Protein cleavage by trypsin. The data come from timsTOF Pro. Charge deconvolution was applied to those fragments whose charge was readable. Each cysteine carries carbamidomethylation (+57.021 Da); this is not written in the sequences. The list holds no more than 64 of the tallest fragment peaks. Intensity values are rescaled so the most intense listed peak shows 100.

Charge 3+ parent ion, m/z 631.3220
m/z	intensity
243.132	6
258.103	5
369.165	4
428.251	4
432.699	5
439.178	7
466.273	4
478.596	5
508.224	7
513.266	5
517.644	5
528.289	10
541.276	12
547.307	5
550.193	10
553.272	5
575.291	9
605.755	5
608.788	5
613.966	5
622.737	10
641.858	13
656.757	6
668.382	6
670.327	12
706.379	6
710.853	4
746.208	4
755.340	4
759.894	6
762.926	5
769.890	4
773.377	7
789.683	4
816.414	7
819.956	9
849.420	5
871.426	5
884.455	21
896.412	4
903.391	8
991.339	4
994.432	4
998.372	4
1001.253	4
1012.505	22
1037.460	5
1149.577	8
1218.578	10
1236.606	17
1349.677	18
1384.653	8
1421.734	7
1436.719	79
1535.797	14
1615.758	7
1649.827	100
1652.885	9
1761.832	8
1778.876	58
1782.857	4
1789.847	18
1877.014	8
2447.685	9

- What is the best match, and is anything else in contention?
  LENVSLSHQLTETQHR
Est. probability: 99%
Other contenders: -

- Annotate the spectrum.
  243.132 b2; 541.276 y4; 575.291 y9(2+); 670.327 y5; 759.894 y13-NH3(2+); 816.414 y14-H2O(2+); 884.455 y7; 1012.505 y8; 1149.577 y9; 1218.578 y10-H2O; 1236.606 y10; 1349.677 y11; 1436.719 y12; 1535.797 y13; 1649.827 y14; 1761.832 y15-NH3; 1778.876 y15

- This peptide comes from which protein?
  Golgin subfamily A member 3 (Golga3, P55937), residues 611 to 626.

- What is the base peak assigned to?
  The ion at m/z 1649.827 is y14, corresponding to the last 14 residues (NVSLSHQLTETQHR), charge 1+.